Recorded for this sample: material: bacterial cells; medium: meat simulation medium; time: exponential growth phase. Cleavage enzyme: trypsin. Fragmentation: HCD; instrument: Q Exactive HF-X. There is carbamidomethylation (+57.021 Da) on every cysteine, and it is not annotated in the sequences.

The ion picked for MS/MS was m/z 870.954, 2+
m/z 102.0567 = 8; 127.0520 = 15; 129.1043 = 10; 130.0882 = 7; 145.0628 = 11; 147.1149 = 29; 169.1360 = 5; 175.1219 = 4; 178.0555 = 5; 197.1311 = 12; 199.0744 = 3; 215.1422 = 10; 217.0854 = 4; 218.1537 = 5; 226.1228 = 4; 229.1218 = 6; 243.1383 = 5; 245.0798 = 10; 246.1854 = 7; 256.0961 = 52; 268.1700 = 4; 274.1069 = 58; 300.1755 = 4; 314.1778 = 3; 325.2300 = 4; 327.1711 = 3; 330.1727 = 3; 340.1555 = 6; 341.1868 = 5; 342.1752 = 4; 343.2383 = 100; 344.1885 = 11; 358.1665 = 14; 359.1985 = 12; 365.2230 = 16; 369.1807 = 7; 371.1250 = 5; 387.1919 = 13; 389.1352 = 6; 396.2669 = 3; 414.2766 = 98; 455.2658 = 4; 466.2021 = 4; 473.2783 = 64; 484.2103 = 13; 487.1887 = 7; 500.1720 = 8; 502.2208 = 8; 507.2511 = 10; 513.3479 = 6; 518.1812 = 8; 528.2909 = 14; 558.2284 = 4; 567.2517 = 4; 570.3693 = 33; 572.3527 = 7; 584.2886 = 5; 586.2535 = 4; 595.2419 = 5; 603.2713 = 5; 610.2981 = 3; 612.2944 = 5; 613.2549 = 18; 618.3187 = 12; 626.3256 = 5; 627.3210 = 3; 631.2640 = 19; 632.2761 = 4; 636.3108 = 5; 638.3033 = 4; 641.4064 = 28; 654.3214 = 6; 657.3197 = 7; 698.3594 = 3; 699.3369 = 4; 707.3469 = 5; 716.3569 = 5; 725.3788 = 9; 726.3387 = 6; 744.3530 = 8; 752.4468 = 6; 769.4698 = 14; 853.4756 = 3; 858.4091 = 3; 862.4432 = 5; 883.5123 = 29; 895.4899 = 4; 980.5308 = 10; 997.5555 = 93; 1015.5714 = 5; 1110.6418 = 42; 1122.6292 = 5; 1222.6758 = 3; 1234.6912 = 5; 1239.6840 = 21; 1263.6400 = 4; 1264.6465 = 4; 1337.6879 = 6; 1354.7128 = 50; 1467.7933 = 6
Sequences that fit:
#1 GSEIDEINNQAGVAPVK (confident)
PTMs: none; Formula: C73H121N21O28; Explained intensity: 74%; Cleavages seen: 15 of 16; Protein match: FAD:protein FMN transferase (CKN69_03475, A0A7Z8D0H8); Protein positions: 82-98; Measured neutral mass: 1739.893 Da; Order taken from the database: G1-S2
Fragment matches: 147.1149 (y_1); 246.1854 (y_2); 343.2383 (y_3); 414.2766 (y_4); 513.3479 (y_5); 570.3693 (y_6); 641.4064 (y_7); 769.4698 (y_8); 883.5123 (y_9); 997.5555 (y_10); 1110.6418 (y_11); 1239.6840 (y_12); 1354.7128 (y_13); 1467.7933 (y_14); 145.0628 (b_2); 274.1069 (b_3); 387.1919 (b_4); 502.2208 (b_5); 631.2640 (b_6); 744.3530 (b_7); 129.1043 (y_1-H2O); 130.0882 (y_1-NH3); 325.2300 (y_3-H2O); 396.2669 (y_4-H2O); 752.4468 (y_8-NH3); 980.5308 (y_10-NH3); 1337.6879 (y_13-NH3); 127.0520 (b_2-H2O); 256.0961 (b_3-H2O); 369.1807 (b_4-H2O); 484.2103 (b_5-H2O); 613.2549 (b_6-H2O); 726.3387 (b_7-H2O); 359.1985 (a_4); 603.2713 (a_6); 716.3569 (a_7); 862.4432 (parent-NH3++); 169.1360 (internal-PV-CO); 197.1311 (internal-PV); 199.0744 (internal-SE-H2O); 215.1422 (internal-EI-CO); 217.0854 (internal-SE); 229.1218 (internal-ID); 243.1383 (internal-EI); 245.0798 (internal-DE); 268.1700 (internal-VAP); 330.1727 (internal-SEI); 340.1555 (internal-EID-H2O); 358.1665 (internal-EID); 102.0567 (imm. E)